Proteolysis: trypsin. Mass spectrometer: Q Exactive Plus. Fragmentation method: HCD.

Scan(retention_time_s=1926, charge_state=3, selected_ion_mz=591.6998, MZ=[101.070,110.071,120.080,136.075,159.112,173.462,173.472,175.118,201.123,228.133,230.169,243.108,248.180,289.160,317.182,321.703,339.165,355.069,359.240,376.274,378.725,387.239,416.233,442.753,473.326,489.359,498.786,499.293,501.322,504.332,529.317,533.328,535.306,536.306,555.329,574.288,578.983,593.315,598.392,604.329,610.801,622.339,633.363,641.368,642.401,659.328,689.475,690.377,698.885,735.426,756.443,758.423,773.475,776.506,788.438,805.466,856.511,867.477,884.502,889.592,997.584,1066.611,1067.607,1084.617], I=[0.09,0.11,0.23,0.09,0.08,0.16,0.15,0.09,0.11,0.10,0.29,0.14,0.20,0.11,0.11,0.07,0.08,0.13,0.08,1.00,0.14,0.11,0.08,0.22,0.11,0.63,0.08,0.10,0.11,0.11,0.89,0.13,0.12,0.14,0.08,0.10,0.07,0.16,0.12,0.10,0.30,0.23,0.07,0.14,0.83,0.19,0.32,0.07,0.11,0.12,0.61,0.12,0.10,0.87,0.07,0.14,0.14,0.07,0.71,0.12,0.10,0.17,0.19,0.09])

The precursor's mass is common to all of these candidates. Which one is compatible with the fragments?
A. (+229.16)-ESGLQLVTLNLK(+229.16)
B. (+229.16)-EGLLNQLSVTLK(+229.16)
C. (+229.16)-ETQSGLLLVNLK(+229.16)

B, (+229.16)-EGLLNQLSVTLK(+229.16).

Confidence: 0.99
Peak annotations: y1 at 376.27; y2 at 489.36; y4 at 689.48; y5 at 776.51; y6 at 889.59; b2 at 416.23; b3 at 529.32; b4 at 642.40; b5 at 756.44; b6 at 884.50; b7 at 997.58; b8 at 1084.62; b6-NH3 at 867.48; b8-H2O at 1066.61; a3 at 501.32; a6 at 856.51; int. LS at 201.12; int. LN at 228.13; int. NQ at 243.11; immonium Q at 101.07; cleaved tag at 230.17; b8-H2O isotope at 1067.61